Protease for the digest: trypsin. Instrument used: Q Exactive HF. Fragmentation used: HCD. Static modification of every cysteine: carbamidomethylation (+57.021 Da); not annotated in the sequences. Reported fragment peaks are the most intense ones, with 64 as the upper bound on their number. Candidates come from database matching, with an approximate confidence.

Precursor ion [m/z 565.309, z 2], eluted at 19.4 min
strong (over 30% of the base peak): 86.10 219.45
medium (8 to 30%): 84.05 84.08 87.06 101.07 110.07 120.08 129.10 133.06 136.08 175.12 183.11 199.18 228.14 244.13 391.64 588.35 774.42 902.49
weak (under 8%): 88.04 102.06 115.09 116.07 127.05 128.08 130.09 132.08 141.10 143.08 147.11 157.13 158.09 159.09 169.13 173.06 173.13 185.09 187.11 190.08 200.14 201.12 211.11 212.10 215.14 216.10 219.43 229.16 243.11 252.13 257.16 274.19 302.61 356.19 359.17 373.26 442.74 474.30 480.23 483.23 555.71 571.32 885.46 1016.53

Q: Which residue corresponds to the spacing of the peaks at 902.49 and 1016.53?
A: With a residue mass of 114.04, asparagine (N) matches the gap of 114.04.

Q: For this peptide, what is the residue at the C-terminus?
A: Arginine, i.e. R.

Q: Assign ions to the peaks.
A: {"84.05": "immonium Q-NH3", "86.10": "immonium L/I", "87.06": "immonium N", "101.07": "immonium Q", "158.09": "y1-NH3", "159.09": "immonium W", "173.13": "internal TV-CO", "175.12": "y1", "183.11": "internal TV-H2O", "200.14": "a2", "201.12": "internal TV", "211.11": "b2-NH3", "216.10": "internal NT", "228.14": "b2", "243.11": "internal NQ", "257.16": "y2-NH3", "274.19": "y2", "356.19": "b3", "373.26": "y3", "442.74": "y7-H2O 2+", "474.30": "y4", "571.32": "y5-NH3", "588.35": "y5", "774.42": "y6", "885.46": "y7-NH3", "902.49": "y7", "1016.53": "y8"}

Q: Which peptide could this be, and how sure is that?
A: LNQWNTVVR
P(correct): 0.99
Runners-up: none

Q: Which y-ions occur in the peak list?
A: y1, y2, y3, y4, y5, y6, y7 and y8.

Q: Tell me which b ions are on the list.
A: b2 and b3.

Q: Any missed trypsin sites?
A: No, none.

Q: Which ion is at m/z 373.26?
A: m/z 373.26 corresponds to y3, i.e. the last 3 residues (VVR), charge 1+.